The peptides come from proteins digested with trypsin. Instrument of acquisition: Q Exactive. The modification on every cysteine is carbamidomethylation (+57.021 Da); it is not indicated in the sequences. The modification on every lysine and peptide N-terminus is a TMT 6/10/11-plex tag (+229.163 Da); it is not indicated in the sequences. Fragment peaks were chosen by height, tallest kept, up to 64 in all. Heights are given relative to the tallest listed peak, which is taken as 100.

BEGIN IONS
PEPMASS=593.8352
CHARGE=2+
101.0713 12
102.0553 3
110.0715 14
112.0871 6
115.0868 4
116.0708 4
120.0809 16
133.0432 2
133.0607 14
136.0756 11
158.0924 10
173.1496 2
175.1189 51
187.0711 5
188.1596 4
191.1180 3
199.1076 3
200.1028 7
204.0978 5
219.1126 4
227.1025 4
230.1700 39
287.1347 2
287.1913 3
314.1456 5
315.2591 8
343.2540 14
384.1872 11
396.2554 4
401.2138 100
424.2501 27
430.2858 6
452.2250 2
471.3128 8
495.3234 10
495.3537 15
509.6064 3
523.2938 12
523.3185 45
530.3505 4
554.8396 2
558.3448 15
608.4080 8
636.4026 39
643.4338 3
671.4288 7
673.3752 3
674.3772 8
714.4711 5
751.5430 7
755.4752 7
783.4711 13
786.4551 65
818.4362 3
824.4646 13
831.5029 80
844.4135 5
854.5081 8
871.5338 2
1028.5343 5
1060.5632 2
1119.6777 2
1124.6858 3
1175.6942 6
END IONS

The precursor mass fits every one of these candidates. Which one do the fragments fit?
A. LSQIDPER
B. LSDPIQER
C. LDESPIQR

Best fit: A
b and y ions with a match: 8 for A, 4 for B and 3 for C.

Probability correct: 0.99
Fragment assignments: 101.0713 is immonium Q; 102.0553 is immonium E; 112.0871 is immonium R-NH3; 158.0924 is y1-NH3; 175.1189 is y1; 230.1700 is whole tag; 287.1347 is y2-NH3; 315.2591 is a1; 343.2540 is b1; 384.1872 is y3-NH3; 401.2138 is y3; 430.2858 is b2; 530.3505 is a3; 558.3448 is b3; 643.4338 is a4; 671.4288 is b4; 786.4551 is b5; 844.4135 is y7